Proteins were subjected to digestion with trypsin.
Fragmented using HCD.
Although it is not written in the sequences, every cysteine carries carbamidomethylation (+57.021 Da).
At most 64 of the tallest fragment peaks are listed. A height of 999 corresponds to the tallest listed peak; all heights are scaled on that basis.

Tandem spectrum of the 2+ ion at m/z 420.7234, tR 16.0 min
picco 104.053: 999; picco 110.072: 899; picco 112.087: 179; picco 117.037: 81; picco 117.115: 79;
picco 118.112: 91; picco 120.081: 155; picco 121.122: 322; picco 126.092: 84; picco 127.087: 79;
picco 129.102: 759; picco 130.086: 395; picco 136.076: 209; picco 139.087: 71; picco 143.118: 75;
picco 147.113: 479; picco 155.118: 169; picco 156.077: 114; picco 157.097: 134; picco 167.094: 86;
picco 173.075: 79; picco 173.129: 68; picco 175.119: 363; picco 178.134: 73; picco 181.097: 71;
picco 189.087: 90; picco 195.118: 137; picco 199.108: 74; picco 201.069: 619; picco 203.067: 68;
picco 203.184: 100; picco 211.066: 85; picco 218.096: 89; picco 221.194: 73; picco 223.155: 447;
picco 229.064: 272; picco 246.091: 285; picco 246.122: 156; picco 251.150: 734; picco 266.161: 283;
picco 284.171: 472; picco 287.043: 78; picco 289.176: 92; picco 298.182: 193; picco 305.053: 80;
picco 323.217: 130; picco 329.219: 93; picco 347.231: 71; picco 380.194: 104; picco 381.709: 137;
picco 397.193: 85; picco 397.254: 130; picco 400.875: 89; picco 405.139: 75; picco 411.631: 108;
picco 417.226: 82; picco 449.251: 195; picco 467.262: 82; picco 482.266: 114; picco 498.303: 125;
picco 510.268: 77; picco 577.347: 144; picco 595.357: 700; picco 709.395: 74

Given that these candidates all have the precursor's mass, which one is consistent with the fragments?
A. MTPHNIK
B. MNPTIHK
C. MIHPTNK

Answer: B (MNPTIHK). Matched b and y ions by option: 2 for A, 8 for B and 2 for C.

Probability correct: 99%
Assignments: 104.053 Imm-M, 110.072 Imm-H, 129.102 y1-H2O, 130.086 y1-NH3, 147.113 y1, 181.097 PT-H2O internal, 199.108 PT internal, 218.096 a2, 223.155 IH-CO internal, 229.064 b2-NH3, 246.091 b2, 251.150 IH internal, 266.161 y2-H2O, 284.171 y2, 289.176 y5-H2O 2+, 298.182 y5 2+, 397.254 y3, 449.251 PTIH internal, 498.303 y4, 577.347 y5-H2O, 595.357 y5, 709.395 y6